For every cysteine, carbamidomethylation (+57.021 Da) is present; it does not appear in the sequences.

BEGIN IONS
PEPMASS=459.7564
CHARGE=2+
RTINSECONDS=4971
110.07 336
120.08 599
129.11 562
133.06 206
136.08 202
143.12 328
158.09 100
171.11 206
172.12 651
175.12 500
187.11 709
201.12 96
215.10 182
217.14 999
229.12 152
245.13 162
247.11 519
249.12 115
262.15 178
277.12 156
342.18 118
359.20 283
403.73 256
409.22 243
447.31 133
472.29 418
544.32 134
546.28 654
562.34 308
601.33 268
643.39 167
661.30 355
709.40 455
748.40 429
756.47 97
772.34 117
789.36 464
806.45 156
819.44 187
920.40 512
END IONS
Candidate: VAFELPSR
Assignment confidence: 99%
Also possible: none close
Modifications: none
Formula: C42H67N11O12
Mass error: +1.3 ppm
Matched intensity: 28%
Bond coverage: 7 of 7
Observed mass: 917.498 Da
Annotated peaks: y1 at 175.12, y2 at 262.15, y3 at 359.20, y4 at 472.29, y5 at 601.33, y6 at 748.40, y7 at 819.44, b2 at 171.11, y1-NH3 at 158.09, y3-NH3 at 342.18, a2 at 143.12, F immonium at 120.08

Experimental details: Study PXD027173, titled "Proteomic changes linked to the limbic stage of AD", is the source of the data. In terms of species, the sample is from Homo sapiens. Sample details: material: brain tissue, entorhinal cortex; clinical group: Alzheimer's disease (Braak stage III-IV); extract: NAS-d3 chemical acetylation, unenriched peptides (global proteome and acetylome). The enzyme used for digestion was trypsin. Setup: Q Exactive HF, HCD.